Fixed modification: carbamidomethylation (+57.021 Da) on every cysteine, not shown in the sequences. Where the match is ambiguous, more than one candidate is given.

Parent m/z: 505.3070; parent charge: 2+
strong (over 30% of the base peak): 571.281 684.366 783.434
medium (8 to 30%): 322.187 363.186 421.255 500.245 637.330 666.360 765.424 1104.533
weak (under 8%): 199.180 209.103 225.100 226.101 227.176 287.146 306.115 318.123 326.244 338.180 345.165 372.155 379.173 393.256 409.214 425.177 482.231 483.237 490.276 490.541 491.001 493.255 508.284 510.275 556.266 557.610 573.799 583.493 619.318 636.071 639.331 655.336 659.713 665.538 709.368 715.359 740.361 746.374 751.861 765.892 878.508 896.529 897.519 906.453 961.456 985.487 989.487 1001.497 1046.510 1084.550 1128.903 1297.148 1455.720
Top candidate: LIVLAHSEK
Match probability: 99%
Runners-up: none found
Molecular formula: C46H80N12O13
Precursor mass error: +2.6 ppm
Bonds covered: 5 of 8
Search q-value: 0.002
From protein: NAD(P)H dehydrogenase [quinone] 1 (Nqo1, Q64669)
Measured neutral mass: 1008.599 Da
Ion assignments: 199.180 a(2); 209.103 int. AH; 227.176 b(2); 322.187 int. LAH; 326.244 b(3); 363.186 y(3); 421.255 int. VLAH; 425.177 int. AHSE; 482.231 y(4)-H2O; 500.245 y(4); 571.281 y(5); 666.360 y(6)-H2O; 684.366 y(6); 765.424 y(7)-H2O; 783.434 y(7); 878.508 y(8)-H2O

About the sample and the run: The sample was taken from Mus musculus. Sample conditions: treatment: proximity-dependent biotinylation of Lima1 interactors; extract: anti-biotin antibody enrichment of biotinylated peptides. The digest was prepared with trypsin. Instrument | timsTOF Pro. Peaks come from MaxQuant's processed lists, in which most multiply charged fragments are given as 1+.